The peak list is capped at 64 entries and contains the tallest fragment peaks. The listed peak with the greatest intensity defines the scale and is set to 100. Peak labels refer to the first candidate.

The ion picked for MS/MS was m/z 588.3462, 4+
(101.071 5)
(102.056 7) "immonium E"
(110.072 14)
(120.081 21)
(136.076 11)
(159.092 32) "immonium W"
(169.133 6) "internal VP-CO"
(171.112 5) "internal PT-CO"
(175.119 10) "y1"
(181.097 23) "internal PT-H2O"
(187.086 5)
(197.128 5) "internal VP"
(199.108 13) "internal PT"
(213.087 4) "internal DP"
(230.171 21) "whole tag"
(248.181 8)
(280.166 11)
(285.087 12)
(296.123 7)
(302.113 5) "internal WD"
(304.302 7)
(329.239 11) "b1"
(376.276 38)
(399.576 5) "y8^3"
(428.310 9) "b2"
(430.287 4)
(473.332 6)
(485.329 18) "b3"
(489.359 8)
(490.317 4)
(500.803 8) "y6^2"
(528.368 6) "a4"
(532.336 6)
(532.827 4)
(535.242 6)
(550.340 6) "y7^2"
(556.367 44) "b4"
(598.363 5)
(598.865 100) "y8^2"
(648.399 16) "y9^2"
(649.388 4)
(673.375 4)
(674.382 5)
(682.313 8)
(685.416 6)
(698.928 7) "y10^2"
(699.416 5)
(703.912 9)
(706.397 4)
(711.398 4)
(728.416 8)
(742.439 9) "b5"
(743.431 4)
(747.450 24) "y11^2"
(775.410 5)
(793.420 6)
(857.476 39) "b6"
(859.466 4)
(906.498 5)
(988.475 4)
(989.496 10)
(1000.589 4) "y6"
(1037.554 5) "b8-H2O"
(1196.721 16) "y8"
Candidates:
1. (+229.16)-VVGAWDPTVPVEEIK(+229.16)PR (confidence 99%)
Mass error: +4.0 ppm; Matched intensity: 62%; Backbone bonds with an ion: 12 of 16; Protein match: Glutathione peroxidase (Gpx7, A0A8I6ARN0); Protein positions: 154-170; Precursor neutral mass: 2349.356 Da; Order not fixed by the main ion series: E12-P16

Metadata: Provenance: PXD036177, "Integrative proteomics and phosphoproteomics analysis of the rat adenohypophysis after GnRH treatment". Sample origin: Rattus norvegicus. Sample details: material: adenohypophysis; multiplexed conditions: negative control and GnRH (gonadorelin) treated. Protease for the digest: trypsin. How were the spectra acquired? On Q Exactive HF, using HCD.